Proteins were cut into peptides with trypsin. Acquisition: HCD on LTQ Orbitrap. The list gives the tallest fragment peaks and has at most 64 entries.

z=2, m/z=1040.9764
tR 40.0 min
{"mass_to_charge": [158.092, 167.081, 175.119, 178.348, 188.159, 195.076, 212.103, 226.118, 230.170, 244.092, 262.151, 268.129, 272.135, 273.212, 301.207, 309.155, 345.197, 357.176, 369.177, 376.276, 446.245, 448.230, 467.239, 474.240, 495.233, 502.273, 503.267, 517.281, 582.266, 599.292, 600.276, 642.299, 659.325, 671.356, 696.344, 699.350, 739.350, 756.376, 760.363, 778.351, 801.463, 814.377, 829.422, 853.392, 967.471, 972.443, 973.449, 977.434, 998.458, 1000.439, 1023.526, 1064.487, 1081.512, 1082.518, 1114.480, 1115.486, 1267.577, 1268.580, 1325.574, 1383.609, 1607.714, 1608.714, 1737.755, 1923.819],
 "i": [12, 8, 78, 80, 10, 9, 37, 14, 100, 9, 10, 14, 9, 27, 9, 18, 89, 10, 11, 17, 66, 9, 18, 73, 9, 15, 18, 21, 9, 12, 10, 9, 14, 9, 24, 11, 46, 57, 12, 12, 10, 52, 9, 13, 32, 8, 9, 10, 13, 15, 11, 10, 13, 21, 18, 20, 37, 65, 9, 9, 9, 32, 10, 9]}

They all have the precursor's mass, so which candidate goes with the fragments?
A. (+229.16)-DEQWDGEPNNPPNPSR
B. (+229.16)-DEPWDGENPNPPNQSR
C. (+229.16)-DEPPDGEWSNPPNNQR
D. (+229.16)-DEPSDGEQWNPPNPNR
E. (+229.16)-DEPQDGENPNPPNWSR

E
For the b and y ions, the match counts are 7 for A, 6 for B, 4 for C, 4 for D and 16 for E.

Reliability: 99%
Matched peaks:
mz,ion
175.119,y1
262.151,y2
448.230,y3
659.325,y5
756.376,y6
967.471,y8
1081.512,y9
1267.577,y11
1607.714,y14
345.197,b1
474.240,b2
699.350,b4
814.377,b5
1000.439,b7
1114.480,b8
1325.574,b10
158.092,y1-NH3
642.299,y5-NH3
739.350,y6-NH3
1064.487,y9-NH3
853.392,b6-H2O
446.245,a2
671.356,a4
972.443,a7
212.103,internal NP
226.118,internal PQ
244.092,internal QD
309.155,internal PNP
495.233,internal PPNW
582.266,internal PPNWS
230.170,whole tag
973.449,a7 M+1
1115.486,b8 M+1